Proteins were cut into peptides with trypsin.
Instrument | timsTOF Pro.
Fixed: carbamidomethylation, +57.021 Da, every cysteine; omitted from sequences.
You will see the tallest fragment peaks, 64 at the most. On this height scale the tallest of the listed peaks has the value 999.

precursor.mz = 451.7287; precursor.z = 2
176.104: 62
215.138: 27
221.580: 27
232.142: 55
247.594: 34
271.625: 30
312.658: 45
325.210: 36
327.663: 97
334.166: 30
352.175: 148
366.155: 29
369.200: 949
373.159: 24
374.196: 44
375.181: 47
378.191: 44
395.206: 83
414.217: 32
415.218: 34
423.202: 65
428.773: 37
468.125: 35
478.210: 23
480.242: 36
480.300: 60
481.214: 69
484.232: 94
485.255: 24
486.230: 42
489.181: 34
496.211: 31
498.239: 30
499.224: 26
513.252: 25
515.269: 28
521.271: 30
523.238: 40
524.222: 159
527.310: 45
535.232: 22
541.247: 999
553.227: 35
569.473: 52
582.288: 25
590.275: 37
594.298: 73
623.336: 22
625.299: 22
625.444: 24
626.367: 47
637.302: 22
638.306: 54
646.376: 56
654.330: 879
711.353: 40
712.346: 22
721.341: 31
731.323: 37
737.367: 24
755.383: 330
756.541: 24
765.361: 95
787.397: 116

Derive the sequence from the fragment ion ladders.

The precursor at m/z 451.7287 with charge 2+ has a neutral mass of 901.443 Da.

For the y series, read from the C-terminus and start from water plus a proton (19.018):
y2 232.142: +213.124 = possibly G + R, or N + V (order not shown)
y3 369.200: +137.058 = H
y4 484.232: +115.032 = D
y5 541.247: +57.015 = G
y6 654.330: +113.083 = L/I
y7 755.383: +101.053 = T
From the final y ion to the whole peptide (MH+): 147.07 = F

The steps fix FTLGDH[gap 213.124], where a mass stands for residues that they leave open. L is written for L/I.

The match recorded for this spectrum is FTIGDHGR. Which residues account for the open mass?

213.124 = GR (calculated 213.123)
The peptide's calculated mass is 901.441 Da.

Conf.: almost certain
Peak identities:
int. TI	215.14
y2	232.14
y3-NH3	352.18
y3	369.20
y7²⁺	378.19
int. IGDH	423.20
y4	484.23
y5-H2O	523.24
y5-NH3	524.22
y5	541.25
y6-NH3	637.30
y6	654.33
y7-H2O	737.37
y7	755.38